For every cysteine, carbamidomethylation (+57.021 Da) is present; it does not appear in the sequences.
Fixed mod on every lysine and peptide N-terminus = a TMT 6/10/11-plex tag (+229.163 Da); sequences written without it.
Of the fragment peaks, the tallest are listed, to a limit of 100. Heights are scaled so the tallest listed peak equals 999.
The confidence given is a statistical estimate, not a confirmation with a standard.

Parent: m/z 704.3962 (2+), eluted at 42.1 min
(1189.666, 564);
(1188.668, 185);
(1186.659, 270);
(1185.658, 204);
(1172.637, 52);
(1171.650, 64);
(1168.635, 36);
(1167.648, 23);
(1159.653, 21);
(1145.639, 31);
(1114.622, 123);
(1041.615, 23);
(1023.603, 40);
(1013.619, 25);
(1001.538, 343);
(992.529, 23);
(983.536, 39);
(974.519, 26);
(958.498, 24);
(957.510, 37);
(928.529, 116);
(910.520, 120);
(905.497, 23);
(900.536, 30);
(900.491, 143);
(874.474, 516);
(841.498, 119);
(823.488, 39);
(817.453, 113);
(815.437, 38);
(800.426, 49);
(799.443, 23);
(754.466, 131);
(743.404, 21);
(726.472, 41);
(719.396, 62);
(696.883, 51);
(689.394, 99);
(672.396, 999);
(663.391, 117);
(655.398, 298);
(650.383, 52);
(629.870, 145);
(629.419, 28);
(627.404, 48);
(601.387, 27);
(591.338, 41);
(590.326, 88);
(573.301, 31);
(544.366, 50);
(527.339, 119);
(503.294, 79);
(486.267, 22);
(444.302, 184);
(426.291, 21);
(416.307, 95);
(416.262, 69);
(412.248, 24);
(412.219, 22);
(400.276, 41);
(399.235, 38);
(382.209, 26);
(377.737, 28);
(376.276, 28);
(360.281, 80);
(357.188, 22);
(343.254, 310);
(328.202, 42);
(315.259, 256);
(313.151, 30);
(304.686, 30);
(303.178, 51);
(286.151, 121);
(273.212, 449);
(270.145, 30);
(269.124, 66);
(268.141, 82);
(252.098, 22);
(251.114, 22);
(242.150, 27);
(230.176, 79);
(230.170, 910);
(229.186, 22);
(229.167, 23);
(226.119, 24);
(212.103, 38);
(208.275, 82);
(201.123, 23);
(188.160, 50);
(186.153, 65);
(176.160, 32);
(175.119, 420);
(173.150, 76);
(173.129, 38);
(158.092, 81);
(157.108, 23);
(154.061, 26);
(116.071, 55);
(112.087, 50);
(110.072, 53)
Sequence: LTM[+15.9949]QVSSLQR
Estimated confidence: very strong, 99%
Modified residues: oxidation on M3
Chemical formula: C56[13C]4H107N16[15N]O19S
Monoisotopic mass: 1406.7754 Da
Mass error: +1.7 ppm
Share of listed intensity explained: 54%
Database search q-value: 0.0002
Protein match: Protein DEK (DEK, P35659)
Position in protein: 66-75
Protein's organism: Homo sapiens
Measured neutral mass: 1406.778 Da
Order taken from the database: none
Peak identities: 672.396 = parent-CH4SO(2+), 230.170 = intact tag, 175.119 = y1, 1001.538 = y9-CH4SO, 343.254 = b1, 655.398 = b4-CH4SO, 315.259 = a1, 444.302 = b2, 900.491 = y8-CH4SO, 754.466 = b5-CH4SO, 286.151 = y2-NH3, 527.339 = b3-CH4SO, 841.498 = b6-CH4SO, 928.529 = b7-CH4SO, 817.453 = y7, 689.394 = y6, 416.307 = a2, 590.326 = y5, 158.092 = y1-NH3, 503.294 = y4, 416.262 = y3, 719.396 = b4, 303.178 = y2, 112.087 = Imm-R-NH3, 800.426 = y7-NH3, 591.338 = b3, 399.235 = y3-NH3, 573.301 = y5-NH3, 974.519 = b7-H2O, 992.529 = b7, 905.497 = b6, 799.443 = y7-H2O, 1041.615 = b8-CH4SO, 157.108 = y1-H2O, 486.267 = y4-NH3, 426.291 = b2-H2O

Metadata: The sample comes from Homo sapiens. Sample conditions: run type: fraction series; material: cells; fraction: 7. The digest was prepared with trypsin. The peptide ions were fragmented by HCD; the mass spectrometer was Q Exactive HF.